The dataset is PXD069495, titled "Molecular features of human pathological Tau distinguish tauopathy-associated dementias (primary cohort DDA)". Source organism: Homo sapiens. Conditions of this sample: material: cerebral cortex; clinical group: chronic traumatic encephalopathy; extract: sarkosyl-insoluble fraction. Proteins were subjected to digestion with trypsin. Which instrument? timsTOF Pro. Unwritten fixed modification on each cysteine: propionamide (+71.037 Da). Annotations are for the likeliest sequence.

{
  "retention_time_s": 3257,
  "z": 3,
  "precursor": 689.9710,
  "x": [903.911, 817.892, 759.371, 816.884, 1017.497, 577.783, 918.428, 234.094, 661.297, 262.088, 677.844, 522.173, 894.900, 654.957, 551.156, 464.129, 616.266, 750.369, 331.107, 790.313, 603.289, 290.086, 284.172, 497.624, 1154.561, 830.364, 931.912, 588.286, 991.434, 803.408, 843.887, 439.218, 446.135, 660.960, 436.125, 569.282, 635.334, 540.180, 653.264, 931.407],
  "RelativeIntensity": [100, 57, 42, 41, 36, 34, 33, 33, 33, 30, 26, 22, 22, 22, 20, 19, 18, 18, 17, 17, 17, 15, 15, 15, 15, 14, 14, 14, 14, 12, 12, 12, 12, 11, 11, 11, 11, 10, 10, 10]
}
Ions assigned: y2 = 284.172 | y4 = 603.289 | y6 = 803.408 | y7 = 918.428 | y8 = 1017.497 | y9 = 1154.561 | y9++ = 577.783 | y11++ = 677.844 | y12++ = 759.371 | y13++ = 816.884 | y14++ = 903.911 | y15+++ = 660.960 | b2 = 262.088 | b3 = 436.125 | b4 = 551.156 | y12-H2O++ = 750.369 | y14-H2O++ = 894.900 | a2 = 234.094 | internal-CCD = 464.129 | internal-CDYS = 540.180
Putative peptide: SCCDYSLHVDISEW(kyn)HK [0.85]
Elemental formula: C88H130N24O30S2; Theoretical neutral mass: 2066.8826 Da; Mass error: +4.1 ppm; Intensity explained: 61%; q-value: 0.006; Protein: Dihydropyrimidinase-related protein 2 (DPYSL2, Q16555); Location: 131-146; Species: Homo sapiens; Neutral mass: 2066.891 Da; Order not fixed by the main ion series: S6-L7, I11-S12, E13-W14, H15-K16